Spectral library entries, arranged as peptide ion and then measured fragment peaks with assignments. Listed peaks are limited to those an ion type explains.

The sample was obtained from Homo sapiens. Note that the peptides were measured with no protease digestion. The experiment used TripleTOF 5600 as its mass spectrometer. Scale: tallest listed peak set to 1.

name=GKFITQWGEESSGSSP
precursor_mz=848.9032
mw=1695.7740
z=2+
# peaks
Mz 116.069; I 1.000; assignment y(1) | Mz 159.090; I 0.137; assignment Imm-W | Mz 186.123; I 0.232; assignment b(2) | Mz 203.100; I 0.688; assignment y(2) | Mz 315.182; I 0.224; assignment b(3)-H2O | Mz 316.117; I 0.108; assignment int(GEE) | Mz 333.196; I 0.107; assignment b(3) | Mz 373.149; I 0.112; assignment int(WGE) | Mz 416.183; I 0.145; assignment y(5)-H2O | Mz 418.288; I 0.173; assignment a(4)
Mz 446.277; I 0.233; assignment b(4) | Mz 502.191; I 0.137; assignment int(WGEE) | Mz 521.219; I 0.177; assignment y(6) | Mz 547.319; I 0.100; assignment b(5) | Mz 657.370; I 0.165; assignment b(6)-H2O | Mz 675.384; I 0.245; assignment b(6) | Mz 782.356; I 0.173; assignment b(15)-H2O 2+ | Mz 791.359; I 0.109; assignment b(15) 2+ | Mz 861.465; I 0.156; assignment b(7) | Mz 918.474; I 0.103; assignment b(8)
Mz 1029.513; I 0.093; assignment b(9)-H2O | Mz 1047.515; I 0.095; assignment b(9) | Mz 1176.575; I 0.172; assignment b(10) | Mz 1235.606; I 0.115; assignment a(11) | Mz 1251.512; I 0.097; assignment y(12) | Mz 1263.616; I 0.124; assignment b(11) | Mz 1350.641; I 0.206; assignment b(12) | Mz 1476.713; I 0.135; assignment b(14)-H2O | Mz 1494.669; I 0.106; assignment y(14)-NH3 | Mz 1494.690; I 0.162; assignment b(14)
Mz 1563.720; I 0.138; assignment b(15)-H2O
END
Probability: 99%

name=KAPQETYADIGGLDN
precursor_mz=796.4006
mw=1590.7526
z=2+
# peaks
Mz 136.073; I 0.245; assignment Imm-Y | Mz 231.055; I 0.258; assignment y(2)-NH3 | Mz 248.090; I 0.665; assignment y(2) | Mz 343.164; I 1.000; assignment y(3)-H2O | Mz 685.336; I 0.323; assignment y(7)-H2O | Mz 889.450; I 0.522; assignment b(8) | Mz 1004.474; I 0.368; assignment b(9) | Mz 1117.553; I 0.665; assignment b(10) | Mz 1156.606; I 0.318; assignment b(11)-H2O | Mz 1231.596; I 0.200; assignment b(12)
Mz 1344.699; I 0.208; assignment b(13) | Mz 1374.649; I 0.210; assignment y(13)-H2O | Mz 1392.661; I 0.211; assignment y(13) | Mz 1459.760; I 0.216; assignment b(14) | Mz 1591.764; I 0.925; assignment precursor
END
Probability: 99%

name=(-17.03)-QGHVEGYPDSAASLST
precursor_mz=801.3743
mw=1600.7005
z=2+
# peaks
Mz 207.097; I 0.178; assignment y(2) | Mz 278.122; I 0.426; assignment a(3) | Mz 306.121; I 0.830; assignment b(3) | Mz 377.195; I 0.386; assignment a(4) | Mz 405.190; I 0.848; assignment b(4) | Mz 506.236; I 0.203; assignment a(5) | Mz 518.209; I 0.136; assignment b(10)-H2O 2+ | Mz 527.215; I 0.281; assignment b(10) 2+ | Mz 534.234; I 0.913; assignment b(5) | Mz 553.727; I 0.139; assignment b(11)-H2O 2+
Mz 589.254; I 0.141; assignment b(12)-H2O 2+ | Mz 591.248; I 0.642; assignment b(6) | Mz 598.254; I 0.212; assignment b(12) 2+ | Mz 632.767; I 0.360; assignment b(13)-H2O 2+ | Mz 641.790; I 0.145; assignment b(13) 2+ | Mz 726.329; I 1.000; assignment a(7) | Mz 741.842; I 0.227; assignment b(15) 2+ | Mz 754.311; I 0.617; assignment b(7) | Mz 966.400; I 0.425; assignment b(9) | Mz 1011.487; I 0.170; assignment y(10)
Mz 1035.415; I 0.257; assignment b(10)-H2O | Mz 1053.434; I 0.173; assignment b(10) | Mz 1106.462; I 0.529; assignment b(11)-H2O | Mz 1124.472; I 0.444; assignment b(11) | Mz 1177.529; I 0.362; assignment b(12)-H2O | Mz 1195.508; I 0.182; assignment b(12) | Mz 1264.533; I 0.280; assignment b(13)-H2O | Mz 1282.518; I 0.376; assignment b(13)
END
Probability: 99%

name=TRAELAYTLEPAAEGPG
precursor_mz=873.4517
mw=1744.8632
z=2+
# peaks
Mz 136.075; I 0.246; assignment Imm-Y | Mz 155.082; I 0.176; assignment y(2)-H2O | Mz 173.091; I 0.489; assignment y(2) | Mz 230.114; I 0.522; assignment y(3) | Mz 240.131; I 0.305; assignment int(PAA) | Mz 359.157; I 0.076; assignment y(4) | Mz 412.181; I 0.081; assignment y(5)-H2O | Mz 426.195; I 0.079; assignment int(PAAEG) | Mz 430.196; I 0.089; assignment y(5) | Mz 441.213; I 0.066; assignment b(4)-NH3
Mz 554.294; I 0.078; assignment b(5)-NH3 | Mz 598.284; I 0.489; assignment y(7) | Mz 642.361; I 0.095; assignment b(6) | Mz 727.306; I 0.074; assignment y(8) | Mz 777.429; I 0.093; assignment a(7) | Mz 805.417; I 0.227; assignment b(7) | Mz 878.484; I 0.101; assignment a(8) | Mz 888.459; I 0.159; assignment b(8)-H2O | Mz 906.474; I 0.102; assignment b(8) | Mz 941.462; I 0.073; assignment y(10)
Mz 991.564; I 0.105; assignment a(9) | Mz 1019.551; I 0.150; assignment b(9) | Mz 1120.600; I 0.122; assignment a(10) | Mz 1148.591; I 1.000; assignment b(10) | Mz 1288.701; I 0.079; assignment a(12) | Mz 1316.694; I 0.179; assignment b(12) | Mz 1359.736; I 0.097; assignment a(13) | Mz 1387.723; I 0.066; assignment b(13) | Mz 1573.784; I 0.084; assignment b(15)
END
Probability: 99%